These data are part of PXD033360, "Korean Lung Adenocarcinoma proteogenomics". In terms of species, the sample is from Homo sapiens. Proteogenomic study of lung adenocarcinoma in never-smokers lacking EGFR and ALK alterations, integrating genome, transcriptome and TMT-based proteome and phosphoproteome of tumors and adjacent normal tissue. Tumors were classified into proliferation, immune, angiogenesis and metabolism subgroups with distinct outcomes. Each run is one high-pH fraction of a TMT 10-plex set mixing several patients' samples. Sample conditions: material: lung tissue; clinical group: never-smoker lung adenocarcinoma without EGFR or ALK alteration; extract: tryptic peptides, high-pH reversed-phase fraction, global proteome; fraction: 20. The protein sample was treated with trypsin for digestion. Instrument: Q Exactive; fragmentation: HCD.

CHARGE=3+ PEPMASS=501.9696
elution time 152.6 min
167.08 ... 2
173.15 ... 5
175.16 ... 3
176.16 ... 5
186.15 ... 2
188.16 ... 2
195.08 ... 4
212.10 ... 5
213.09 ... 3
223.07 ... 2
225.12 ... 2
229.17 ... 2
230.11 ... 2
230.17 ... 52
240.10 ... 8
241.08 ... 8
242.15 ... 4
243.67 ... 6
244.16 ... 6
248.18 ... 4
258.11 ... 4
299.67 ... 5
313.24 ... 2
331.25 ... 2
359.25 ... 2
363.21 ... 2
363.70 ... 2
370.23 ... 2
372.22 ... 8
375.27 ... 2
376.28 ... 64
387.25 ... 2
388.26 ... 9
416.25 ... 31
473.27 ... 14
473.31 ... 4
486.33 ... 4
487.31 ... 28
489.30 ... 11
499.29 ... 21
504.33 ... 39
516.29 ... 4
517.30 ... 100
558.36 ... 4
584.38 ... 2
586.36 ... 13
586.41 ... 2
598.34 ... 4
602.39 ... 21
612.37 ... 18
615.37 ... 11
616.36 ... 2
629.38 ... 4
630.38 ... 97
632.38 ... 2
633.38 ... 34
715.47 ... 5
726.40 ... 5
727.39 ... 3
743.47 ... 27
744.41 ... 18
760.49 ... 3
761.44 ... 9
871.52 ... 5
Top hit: [TMT6plex]-WTLLQEQK[TMT6plex]
Reliability: very strong
PTMs: a TMT 6/10/11-plex tag on the N-terminus and a TMT 6/10/11-plex tag on K8 | Molecular formula: C64[13C]8H116N14[15N]2O18 | Precursor error: +0.5 ppm | Explained intensity: 82%
Peak identities: b2 (517.30) | b3 (630.38) | y1 (376.28) | tag ion (230.17) | y2 (504.33) | y3 (633.38) | b1 (416.25) | y2-NH3 (487.31) | b4 (743.47) | b2-H2O (499.29) | a3 (602.39) | y4-NH3 (744.41) | b3-H2O (612.37) | a2 (489.30) | y3-H2O (615.37) | a1 (388.26) | y4 (761.44) | internal-QE-H2O (240.10) | y4-H2O^2 (372.22) | y2-NH3^2 (244.16) | b5 (871.52) | a4 (715.47) | internal-QE (258.11) | y2-H2O (486.33) | internal-LQ (242.15) | internal-QE-CO (230.11) | y1-NH3 (359.25)